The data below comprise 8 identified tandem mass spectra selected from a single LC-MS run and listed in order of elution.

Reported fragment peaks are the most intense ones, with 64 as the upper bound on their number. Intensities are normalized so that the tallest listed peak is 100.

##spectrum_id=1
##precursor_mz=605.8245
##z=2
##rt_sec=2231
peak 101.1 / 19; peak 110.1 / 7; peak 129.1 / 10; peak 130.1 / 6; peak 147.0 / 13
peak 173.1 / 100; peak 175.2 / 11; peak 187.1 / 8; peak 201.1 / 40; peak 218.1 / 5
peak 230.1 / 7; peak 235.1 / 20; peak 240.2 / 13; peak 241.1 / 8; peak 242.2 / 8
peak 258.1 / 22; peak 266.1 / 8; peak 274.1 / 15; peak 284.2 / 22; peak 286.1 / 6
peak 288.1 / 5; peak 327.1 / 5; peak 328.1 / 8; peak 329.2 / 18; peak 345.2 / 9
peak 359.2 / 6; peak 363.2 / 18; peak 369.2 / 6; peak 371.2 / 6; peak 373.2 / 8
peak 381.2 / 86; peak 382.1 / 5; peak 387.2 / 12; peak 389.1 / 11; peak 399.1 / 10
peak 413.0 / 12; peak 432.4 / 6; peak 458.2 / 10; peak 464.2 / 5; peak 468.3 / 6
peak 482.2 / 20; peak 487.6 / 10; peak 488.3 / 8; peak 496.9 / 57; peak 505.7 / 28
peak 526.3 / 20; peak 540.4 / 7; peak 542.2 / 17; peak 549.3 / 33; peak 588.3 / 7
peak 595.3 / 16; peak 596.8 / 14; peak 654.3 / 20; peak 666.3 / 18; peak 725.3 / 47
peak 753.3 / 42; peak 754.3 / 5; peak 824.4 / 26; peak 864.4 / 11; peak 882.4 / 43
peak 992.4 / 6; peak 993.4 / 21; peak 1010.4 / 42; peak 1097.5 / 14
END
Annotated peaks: 147.0 y1, 284.2 y2, 381.2 y3, 482.2 y4, 595.3 y5, 666.3 y6, 753.3 y7, 882.4 y8, 1010.4 y9, 505.7 y9 2+, 201.1 b2, 329.2 b3, 458.2 b4, 129.1 y1-H2O, 266.1 y2-H2O, 363.2 y3-H2O, 464.2 y4-H2O, 864.4 y8-H2O, 992.4 y9-H2O, 496.9 y9-H2O 2+, 173.1 a2, 588.3 a6, 596.8 prec-H2O 2+, 110.1 imm H, 382.1 y3 iso1, 754.3 y7 iso1
Potential peptides:
  SLQESALTPHK (prob. 0.99)
Modifications: none
Calculated monoisotopic mass: 1209.6354 Da
Mass error: -0.7 ppm
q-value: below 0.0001
Measured neutral mass: 1209.634 Da

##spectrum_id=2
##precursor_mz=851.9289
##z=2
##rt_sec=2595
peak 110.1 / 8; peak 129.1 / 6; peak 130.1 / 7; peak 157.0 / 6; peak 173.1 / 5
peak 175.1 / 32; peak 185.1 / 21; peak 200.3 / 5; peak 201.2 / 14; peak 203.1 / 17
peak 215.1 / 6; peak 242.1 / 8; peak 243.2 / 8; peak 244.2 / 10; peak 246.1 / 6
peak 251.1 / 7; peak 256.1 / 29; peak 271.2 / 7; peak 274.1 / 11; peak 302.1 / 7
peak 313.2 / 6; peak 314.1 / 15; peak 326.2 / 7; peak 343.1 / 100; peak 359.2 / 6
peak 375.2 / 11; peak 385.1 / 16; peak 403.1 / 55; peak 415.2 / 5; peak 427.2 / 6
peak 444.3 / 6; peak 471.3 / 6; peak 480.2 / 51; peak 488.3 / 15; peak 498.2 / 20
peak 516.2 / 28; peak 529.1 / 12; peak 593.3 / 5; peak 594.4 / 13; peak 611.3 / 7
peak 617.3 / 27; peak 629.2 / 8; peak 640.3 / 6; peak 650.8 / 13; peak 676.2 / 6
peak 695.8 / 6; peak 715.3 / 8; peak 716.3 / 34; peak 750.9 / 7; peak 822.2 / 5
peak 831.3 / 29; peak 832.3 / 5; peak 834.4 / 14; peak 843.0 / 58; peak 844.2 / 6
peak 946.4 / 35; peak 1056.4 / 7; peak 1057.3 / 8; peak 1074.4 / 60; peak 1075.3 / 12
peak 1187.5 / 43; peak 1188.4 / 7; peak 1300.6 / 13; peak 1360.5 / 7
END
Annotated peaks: 343.1 y3, 480.2 y4, 617.3 y5, 716.3 y6, 831.3 y7, 946.4 y8, 1074.4 y9, 1187.5 y10, 594.4 y10 2+, 1300.6 y11, 650.8 y11 2+, 715.3 y12 2+, 750.9 y13 2+, 203.1 b2, 274.1 b3, 403.1 b4, 516.2 b5, 629.2 b6, 1360.5 b12, 157.0 y1-H2O, 326.2 y3-NH3, 1056.4 y9-H2O, 185.1 b2-H2O, 256.1 b3-H2O, 385.1 b4-H2O, 498.2 b5-H2O, 611.3 b6-H2O, 375.2 a4, 488.3 a5, 175.1 y1 or a2, 843.0 prec-H2O 2+, 110.1 imm H, 832.3 y7 iso1, 1075.3 y9 iso1, 1188.4 y10 iso1
Potential peptides:
  TTAEIIQDDVHHPAR (prob. 0.99)
Modifications: none
Calculated monoisotopic mass: 1701.8434 Da
Mass error: -0.1 ppm
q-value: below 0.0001
Measured neutral mass: 1701.843 Da

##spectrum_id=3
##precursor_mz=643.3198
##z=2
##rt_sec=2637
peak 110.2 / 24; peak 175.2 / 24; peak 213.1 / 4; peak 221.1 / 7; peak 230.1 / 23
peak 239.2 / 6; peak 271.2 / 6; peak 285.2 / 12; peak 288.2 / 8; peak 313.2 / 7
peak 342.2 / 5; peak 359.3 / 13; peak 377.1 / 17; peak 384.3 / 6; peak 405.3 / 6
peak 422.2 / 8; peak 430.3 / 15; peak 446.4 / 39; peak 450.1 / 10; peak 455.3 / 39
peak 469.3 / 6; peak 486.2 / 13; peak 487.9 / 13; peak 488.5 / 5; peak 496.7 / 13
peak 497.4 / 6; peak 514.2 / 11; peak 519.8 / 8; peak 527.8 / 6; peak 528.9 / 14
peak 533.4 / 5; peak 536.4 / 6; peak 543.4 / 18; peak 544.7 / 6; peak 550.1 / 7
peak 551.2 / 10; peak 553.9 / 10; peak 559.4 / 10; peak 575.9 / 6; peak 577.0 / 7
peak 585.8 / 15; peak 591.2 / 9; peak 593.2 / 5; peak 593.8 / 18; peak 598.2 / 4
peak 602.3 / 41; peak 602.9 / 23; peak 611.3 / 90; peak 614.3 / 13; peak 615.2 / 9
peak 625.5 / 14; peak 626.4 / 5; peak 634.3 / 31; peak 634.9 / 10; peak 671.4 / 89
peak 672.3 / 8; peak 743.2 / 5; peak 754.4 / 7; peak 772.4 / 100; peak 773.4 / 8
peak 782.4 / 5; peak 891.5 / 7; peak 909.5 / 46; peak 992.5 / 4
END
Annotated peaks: 175.2 y1, 288.2 y2, 359.3 y3, 430.3 y4, 543.4 y5, 614.3 y6, 671.4 y7, 772.4 y8, 909.5 y9, 455.3 y9 2+, 528.9 y10 2+, 585.8 y11 2+, 230.1 b2, 377.1 b3, 514.2 b4, 615.2 b5, 743.2 b7, 271.2 y2-NH3, 342.2 y3-NH3, 754.4 y8-H2O, 891.5 y9-H2O, 446.4 y9-H2O 2+, 213.1 b2-NH3, 598.2 b5-NH3, 486.2 a4, 634.3 prec-H2O 2+, 110.2 imm H, 773.4 y8 iso1
Potential peptides:
  DNM(ox)HTGALAALR (prob. 0.99)
Modifications: oxidation on M3
Calculated monoisotopic mass: 1284.6245 Da
Mass error: +0.4 ppm
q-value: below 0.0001
Measured neutral mass: 1284.625 Da

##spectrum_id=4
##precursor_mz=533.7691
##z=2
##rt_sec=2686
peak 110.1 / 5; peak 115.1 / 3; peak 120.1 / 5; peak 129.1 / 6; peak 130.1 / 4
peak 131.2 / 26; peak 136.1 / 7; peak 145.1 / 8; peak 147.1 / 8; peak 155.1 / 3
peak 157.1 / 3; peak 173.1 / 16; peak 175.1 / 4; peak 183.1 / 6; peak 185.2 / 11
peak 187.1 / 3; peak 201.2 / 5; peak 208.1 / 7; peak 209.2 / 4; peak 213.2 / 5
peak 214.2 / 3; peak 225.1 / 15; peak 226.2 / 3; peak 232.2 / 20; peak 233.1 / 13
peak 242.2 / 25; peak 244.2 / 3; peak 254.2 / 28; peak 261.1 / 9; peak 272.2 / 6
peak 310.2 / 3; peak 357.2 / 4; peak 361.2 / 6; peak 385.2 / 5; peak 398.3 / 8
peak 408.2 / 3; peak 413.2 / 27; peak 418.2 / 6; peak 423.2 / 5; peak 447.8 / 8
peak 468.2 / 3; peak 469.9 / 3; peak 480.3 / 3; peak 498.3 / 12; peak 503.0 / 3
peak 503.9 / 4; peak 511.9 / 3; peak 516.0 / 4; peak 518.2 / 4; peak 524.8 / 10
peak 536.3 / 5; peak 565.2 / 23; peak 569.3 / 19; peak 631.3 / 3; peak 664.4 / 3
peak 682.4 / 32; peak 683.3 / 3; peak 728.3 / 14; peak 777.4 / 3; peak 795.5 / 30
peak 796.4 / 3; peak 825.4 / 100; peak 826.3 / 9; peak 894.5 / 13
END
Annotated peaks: 175.1 y1, 232.2 y2, 418.2 y4, 565.2 y5, 728.3 y6, 825.4 y7, 413.2 y7 2+, 242.2 b2, 157.1 y1-H2O, 225.1 b2-NH3, 631.3 b5-H2O, 524.8 prec-H2O 2+, 120.1 imm F, 136.1 imm Y, 826.3 y7 iso1
Potential peptides:
  LQPYFADGR (prob. 0.99)
Modifications: none
Calculated monoisotopic mass: 1065.5243 Da
Mass error: -0.7 ppm
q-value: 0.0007
Measured neutral mass: 1065.524 Da

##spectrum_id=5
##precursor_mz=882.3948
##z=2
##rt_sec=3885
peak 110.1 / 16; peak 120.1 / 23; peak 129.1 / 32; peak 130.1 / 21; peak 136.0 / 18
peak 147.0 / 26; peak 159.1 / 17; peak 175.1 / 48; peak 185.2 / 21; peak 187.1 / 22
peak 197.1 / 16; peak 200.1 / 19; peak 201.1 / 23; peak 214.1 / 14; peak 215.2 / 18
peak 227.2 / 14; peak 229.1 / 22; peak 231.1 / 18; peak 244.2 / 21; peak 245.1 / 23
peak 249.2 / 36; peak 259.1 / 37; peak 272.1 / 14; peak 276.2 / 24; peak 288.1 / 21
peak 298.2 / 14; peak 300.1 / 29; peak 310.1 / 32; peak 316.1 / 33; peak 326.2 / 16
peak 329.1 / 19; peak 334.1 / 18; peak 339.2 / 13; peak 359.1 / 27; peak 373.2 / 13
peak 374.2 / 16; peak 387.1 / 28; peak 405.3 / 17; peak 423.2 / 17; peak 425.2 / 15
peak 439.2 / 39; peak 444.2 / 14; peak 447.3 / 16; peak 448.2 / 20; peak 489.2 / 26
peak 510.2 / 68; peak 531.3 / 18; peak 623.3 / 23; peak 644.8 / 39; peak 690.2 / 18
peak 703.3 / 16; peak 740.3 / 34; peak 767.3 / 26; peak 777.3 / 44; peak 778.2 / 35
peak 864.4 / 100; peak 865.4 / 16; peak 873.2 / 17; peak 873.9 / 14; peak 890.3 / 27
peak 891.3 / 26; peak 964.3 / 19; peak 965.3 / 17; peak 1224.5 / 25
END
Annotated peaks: 147.0 y1, 310.1 y2, 423.2 y3, 644.8 y10 2+, 334.1 b3, 964.3 b9, 129.1 y1-H2O, 259.1 b2-H2O, 316.1 b3-H2O, 387.1 b4-H2O, 1224.5 b11-H2O, 249.2 a2, 448.2 a5, 405.3 b4 or y3-H2O, 120.1 imm F, 136.0 imm Y
Potential peptides:
  EFGAAPM(ox)EDYDVLYK (prob. 0.99)
Modifications: oxidation on M7
Calculated monoisotopic mass: 1762.7760 Da
Mass error: -0.5 ppm
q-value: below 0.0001
Measured neutral mass: 1762.775 Da

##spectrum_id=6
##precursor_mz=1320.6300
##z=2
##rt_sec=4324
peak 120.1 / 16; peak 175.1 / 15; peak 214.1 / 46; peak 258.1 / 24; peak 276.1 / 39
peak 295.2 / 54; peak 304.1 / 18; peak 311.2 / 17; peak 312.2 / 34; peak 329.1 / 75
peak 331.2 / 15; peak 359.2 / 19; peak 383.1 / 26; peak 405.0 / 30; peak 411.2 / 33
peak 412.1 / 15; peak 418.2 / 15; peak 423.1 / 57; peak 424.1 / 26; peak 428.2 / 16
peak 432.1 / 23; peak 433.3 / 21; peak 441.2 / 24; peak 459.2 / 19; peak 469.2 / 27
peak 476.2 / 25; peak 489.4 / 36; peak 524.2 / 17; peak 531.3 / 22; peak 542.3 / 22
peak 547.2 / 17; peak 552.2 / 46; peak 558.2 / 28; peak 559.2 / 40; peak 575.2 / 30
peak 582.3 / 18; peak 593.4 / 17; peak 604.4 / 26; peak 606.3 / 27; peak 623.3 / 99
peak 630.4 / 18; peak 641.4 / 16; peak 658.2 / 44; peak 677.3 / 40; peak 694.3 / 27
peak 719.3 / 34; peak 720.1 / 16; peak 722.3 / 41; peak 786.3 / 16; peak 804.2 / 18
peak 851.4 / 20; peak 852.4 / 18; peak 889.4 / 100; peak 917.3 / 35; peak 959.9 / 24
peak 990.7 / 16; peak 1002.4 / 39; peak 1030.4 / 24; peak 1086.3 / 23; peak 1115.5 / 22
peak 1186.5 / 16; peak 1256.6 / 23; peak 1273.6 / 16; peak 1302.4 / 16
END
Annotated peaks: 331.2 y3, 418.2 y4, 489.4 y5, 604.4 y6, 719.3 y7, 889.4 y9, 1002.4 y10, 1115.5 y11, 1273.6 y13, 959.9 y20 2+, 295.2 b2, 423.1 b3, 552.2 b4, 623.3 b5, 722.3 b6, 1256.6 y13-NH3, 405.0 b3-H2O, 606.3 b5-NH3, 524.2 a4, 694.3 a6, 720.1 y7 iso1
Potential peptides:
  FM(ox)QEAVPEGTGGM(ox)SAIIGLDDASIAK (prob. 0.99)
Modifications: oxidation on M2 and oxidation on M13
Calculated monoisotopic mass: 2639.2459 Da
Mass error: -0.2 ppm
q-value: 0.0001
Measured neutral mass: 2639.245 Da

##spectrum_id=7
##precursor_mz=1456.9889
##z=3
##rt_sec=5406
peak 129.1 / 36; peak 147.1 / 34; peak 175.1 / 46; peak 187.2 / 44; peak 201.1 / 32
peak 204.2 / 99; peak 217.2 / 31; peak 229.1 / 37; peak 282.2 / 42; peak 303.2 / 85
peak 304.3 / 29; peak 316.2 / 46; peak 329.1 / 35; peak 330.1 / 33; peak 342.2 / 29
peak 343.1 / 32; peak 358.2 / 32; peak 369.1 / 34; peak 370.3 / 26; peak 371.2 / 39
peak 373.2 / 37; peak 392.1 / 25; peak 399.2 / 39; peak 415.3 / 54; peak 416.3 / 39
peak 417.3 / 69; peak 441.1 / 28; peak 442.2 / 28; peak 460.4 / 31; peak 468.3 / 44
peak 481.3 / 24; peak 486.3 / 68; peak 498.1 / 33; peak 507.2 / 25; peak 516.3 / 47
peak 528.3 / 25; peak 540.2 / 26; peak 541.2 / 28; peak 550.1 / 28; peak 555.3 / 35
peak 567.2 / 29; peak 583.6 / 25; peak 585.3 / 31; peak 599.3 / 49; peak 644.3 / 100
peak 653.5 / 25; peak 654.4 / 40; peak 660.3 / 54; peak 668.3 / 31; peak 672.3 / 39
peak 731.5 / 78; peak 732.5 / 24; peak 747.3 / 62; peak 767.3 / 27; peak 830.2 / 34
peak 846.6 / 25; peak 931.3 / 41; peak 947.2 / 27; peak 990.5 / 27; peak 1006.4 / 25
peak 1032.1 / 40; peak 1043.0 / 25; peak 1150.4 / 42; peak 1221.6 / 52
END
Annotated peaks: 147.1 y1, 204.2 y2, 303.2 y3, 416.3 y4, 644.3 y6, 731.5 y7, 990.5 y9, 1221.6 y11, 187.2 b2, 415.3 b4, 516.3 b5, 129.1 y1-H2O, 585.3 b6-H2O, 732.5 y7 iso1
Potential peptides:
  VSIDTSSLQYENDDLM(ox)RPDFNNDDYAIAC(cam)C(cam)VSPMIVGK (prob. 0.90)
Modifications: oxidation on M16, carbamidomethylation on C29 and carbamidomethylation on C30
Calculated monoisotopic mass: 4367.9331 Da
Mass error: +2.7 ppm
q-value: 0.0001
Measured neutral mass: 4367.945 Da

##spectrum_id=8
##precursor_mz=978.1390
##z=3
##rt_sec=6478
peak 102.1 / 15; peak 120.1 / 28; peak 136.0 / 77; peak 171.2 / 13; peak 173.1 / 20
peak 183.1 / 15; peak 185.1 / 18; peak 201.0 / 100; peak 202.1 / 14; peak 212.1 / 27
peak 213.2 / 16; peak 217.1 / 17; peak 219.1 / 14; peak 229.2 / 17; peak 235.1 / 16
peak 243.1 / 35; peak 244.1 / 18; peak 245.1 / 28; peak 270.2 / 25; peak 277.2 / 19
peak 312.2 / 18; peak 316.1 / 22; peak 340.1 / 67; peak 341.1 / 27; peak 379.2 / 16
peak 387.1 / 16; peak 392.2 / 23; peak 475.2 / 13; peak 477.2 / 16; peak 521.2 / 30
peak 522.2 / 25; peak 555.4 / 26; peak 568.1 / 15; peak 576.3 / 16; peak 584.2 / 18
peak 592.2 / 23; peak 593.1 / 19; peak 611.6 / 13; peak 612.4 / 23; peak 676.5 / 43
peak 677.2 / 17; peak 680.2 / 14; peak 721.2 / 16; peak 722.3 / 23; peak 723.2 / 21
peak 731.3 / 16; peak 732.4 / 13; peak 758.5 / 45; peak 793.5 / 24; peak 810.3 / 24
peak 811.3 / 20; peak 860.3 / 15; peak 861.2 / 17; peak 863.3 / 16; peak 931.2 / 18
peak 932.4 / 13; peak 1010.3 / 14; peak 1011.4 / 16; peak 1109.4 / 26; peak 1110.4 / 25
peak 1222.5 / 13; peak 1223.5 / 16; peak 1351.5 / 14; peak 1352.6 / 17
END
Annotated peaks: 219.1 y2, 810.3 y7, 201.0 b2, 316.1 b3, 387.1 b4, 243.1 b5 2+, 863.3 b8, 1010.3 b9, 1109.4 b10, 555.4 b10 2+, 1222.5 b11, 1351.5 b12, 676.5 b12 2+, 793.5 b14 2+, 183.1 b2-H2O, 173.1 a2, 722.3 a7, 120.1 imm F, 136.0 imm Y
Potential peptides:
  AEDAPEHLFVLEYAVVPNQPFFEAEA (prob. 0.90)
Modifications: none
Calculated monoisotopic mass: 2931.3967 Da
Mass error: -0.5 ppm
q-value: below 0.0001
Measured neutral mass: 2931.395 Da

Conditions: The specimen is from Salmonella phage SPN3US. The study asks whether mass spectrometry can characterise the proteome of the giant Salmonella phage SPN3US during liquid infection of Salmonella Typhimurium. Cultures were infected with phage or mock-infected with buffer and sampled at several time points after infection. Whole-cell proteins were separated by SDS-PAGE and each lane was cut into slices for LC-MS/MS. The protease used was trypsin. Data acquired on Orbitrap Fusion Lumos. Low-resolution MS/MS; allow 0.5 m/z on fragment masses.